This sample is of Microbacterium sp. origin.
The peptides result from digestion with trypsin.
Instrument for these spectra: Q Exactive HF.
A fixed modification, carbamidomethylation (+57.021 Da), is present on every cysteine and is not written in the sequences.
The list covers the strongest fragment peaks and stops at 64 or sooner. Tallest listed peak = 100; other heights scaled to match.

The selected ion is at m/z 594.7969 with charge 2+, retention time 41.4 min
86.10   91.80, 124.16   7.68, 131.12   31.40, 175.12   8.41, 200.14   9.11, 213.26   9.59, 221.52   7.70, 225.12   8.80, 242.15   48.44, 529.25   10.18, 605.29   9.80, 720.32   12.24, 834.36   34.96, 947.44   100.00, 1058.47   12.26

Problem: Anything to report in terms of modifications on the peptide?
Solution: Modifications to report: none.

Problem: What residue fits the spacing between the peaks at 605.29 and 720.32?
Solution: The spacing of 115.03 matches aspartate (D), whose residue mass is 115.03.

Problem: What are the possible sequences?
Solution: IQLNDDEVSR (99%)

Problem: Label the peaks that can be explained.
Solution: 947.44 is y8+, 86.10 is imm L/I, 242.15 is b2+, 834.36 is y7+, 1058.47 is y9-NH3+, 720.32 is y6+, 529.25 is y9-H2O++, 605.29 is y5+, 225.12 is b2-NH3+, 175.12 is y1+

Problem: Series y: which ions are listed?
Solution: y1, y5, y6, y7 and y8.

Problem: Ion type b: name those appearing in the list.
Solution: b2.